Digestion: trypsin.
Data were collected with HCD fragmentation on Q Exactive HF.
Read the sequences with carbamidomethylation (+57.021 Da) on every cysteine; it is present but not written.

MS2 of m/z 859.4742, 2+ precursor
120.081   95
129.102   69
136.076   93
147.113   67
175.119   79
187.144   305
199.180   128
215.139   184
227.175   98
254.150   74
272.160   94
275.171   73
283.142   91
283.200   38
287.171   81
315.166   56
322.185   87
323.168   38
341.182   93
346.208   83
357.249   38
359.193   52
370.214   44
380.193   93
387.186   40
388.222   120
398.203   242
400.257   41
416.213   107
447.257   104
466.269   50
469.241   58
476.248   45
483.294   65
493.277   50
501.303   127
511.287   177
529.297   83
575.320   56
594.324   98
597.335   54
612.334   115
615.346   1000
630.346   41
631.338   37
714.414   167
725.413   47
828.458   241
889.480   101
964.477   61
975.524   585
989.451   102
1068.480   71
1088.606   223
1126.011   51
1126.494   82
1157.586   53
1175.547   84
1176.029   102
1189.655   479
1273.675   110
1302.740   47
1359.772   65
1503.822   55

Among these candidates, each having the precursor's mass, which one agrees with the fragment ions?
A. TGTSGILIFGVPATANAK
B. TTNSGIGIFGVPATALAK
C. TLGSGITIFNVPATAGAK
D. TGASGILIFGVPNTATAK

TLGSGITIFNVPATAGAK, option C. Matched b and y fragment ions: 6 for A, 1 for B, 19 for C and 1 for D.

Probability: 99%
Peak labels:
615.346,y7+
975.524,y10+
1189.655,y12+
187.144,a2+
398.203,b5-H2O+
828.458,y9+
1088.606,y11+
215.139,b2+
511.287,b6-H2O+
714.414,y8+
501.303,a6+
612.334,b7-H2O+
416.213,b5+
447.257,y5+
120.081,immonium F
272.160,b3+
341.182,b4-H2O+
346.208,y4+
529.297,b6+
254.150,b3-H2O+
275.171,y3+
129.102,y1-H2O+
147.113,y1+
1359.772,y14+
469.241,int PATAGA
315.166,int LGSG
1503.822,y16+
597.335,y7-H2O+
359.193,b4+
725.413,b8-H2O+
1302.740,y13+
476.248,int TIFN
630.346,b7+